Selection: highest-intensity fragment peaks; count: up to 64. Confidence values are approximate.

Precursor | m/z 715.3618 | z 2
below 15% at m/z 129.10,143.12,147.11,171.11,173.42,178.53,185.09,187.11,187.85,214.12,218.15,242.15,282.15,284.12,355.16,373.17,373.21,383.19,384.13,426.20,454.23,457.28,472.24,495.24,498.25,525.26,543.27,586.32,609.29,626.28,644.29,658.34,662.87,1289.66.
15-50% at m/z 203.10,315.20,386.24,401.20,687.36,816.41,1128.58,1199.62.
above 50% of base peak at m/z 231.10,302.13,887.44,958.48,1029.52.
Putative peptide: TEAVAAAETEAAPAK
Probability correct: 99%
Chemical formula: C60H100N16O24
Monoisotopic mass: 1428.7096 Da
Precursor mass error: -0.4 ppm
Explained intensity: 89%
Cleavages seen: 13 of 14
Observed mass: 1428.709 Da
Residues whose order the peaks leave open: T1-E2
Annotated peaks:
m/z 129.10: y(1)-H2O
m/z 143.12: internal AV-CO
m/z 147.11: y(1)
m/z 171.11: internal AV
m/z 203.10: a(2)
m/z 214.12: internal AAA
m/z 218.15: y(2)
m/z 231.10: b(2)
m/z 242.15: internal AVA
m/z 284.12: b(3)-H2O
m/z 302.13: b(3)
m/z 315.20: y(3)
m/z 373.17: internal AAET
m/z 373.21: a(4)
m/z 383.19: b(4)-H2O
m/z 386.24: y(4)
m/z 401.20: b(4)
m/z 454.23: b(5)-H2O
m/z 457.28: y(5)
m/z 472.24: b(5)
m/z 525.26: b(6)-H2O
m/z 543.27: b(6)
m/z 586.32: y(6)
m/z 687.36: y(7)
m/z 816.41: y(8)
m/z 887.44: y(9)
m/z 958.48: y(10)
m/z 1029.52: y(11)
m/z 1128.58: y(12)
m/z 1199.62: y(13)

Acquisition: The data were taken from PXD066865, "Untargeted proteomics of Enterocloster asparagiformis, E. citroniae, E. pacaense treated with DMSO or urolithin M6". The sample: material: cell lysate; treatment: vehicle (DMSO); time: 4 h. Peptides were produced with trypsin as the protease. Data acquired on Orbitrap Fusion.